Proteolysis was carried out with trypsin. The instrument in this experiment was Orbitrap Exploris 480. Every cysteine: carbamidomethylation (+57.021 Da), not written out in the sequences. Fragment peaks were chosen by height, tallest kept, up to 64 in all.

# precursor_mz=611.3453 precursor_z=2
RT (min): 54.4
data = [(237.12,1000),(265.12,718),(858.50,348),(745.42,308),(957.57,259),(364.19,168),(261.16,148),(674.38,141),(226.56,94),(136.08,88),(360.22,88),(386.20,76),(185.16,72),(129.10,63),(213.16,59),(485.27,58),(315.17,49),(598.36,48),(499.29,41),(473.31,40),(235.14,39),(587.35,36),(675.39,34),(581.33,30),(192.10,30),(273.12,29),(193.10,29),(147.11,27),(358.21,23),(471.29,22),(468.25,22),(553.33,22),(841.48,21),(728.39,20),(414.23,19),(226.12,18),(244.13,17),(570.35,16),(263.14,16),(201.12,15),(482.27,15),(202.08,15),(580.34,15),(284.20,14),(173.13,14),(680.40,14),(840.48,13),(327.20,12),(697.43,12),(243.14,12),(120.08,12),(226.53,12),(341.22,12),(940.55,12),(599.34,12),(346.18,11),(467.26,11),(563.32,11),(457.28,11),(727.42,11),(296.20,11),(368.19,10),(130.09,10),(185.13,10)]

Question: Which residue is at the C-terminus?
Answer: Lysine, i.e. K.

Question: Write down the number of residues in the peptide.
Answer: The peptide is 11 residues long.

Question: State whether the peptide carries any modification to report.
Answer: No, nothing to report.

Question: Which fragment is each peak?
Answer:
147.11  y(1)
261.16  y(2)
360.22  y(3)
473.31  y(4)
587.35  y(5)
674.38  y(6)
745.42  y(7)
858.50  y(8)
957.57  y(9)
265.12  b(2)
364.19  b(3)
129.10  y(1)-H2O
130.09  y(1)-NH3
243.14  y(2)-H2O
244.13  y(2)-NH3
728.39  y(7)-NH3
841.48  y(8)-NH3
940.55  y(9)-NH3
346.18  b(3)-H2O
237.12  a(2)
185.13  LA internal
185.16  VL-CO internal
202.08  SN internal
213.16  VL internal
235.14  YV-CO internal
263.14  YV internal
273.12  ASN internal
284.20  VLA internal
315.17  SNL internal
327.20  NLV internal
386.20  LASN internal
414.23  SNLV internal
136.08  immonium Y

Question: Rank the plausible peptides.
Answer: TYVLASNLVNK
ID confidence: almost certain, 99%

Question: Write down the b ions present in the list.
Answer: b2 and b3.

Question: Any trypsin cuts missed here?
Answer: None were missed.

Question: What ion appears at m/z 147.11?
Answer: m/z 147.11 = y(1); the last residue (K), charge 1+.

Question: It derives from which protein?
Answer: 5'-nucleotidase/2',3'-cyclic phosphodiesterase-like hydrolase (Ferpe_1001, H9UC67), residues 135 to 145.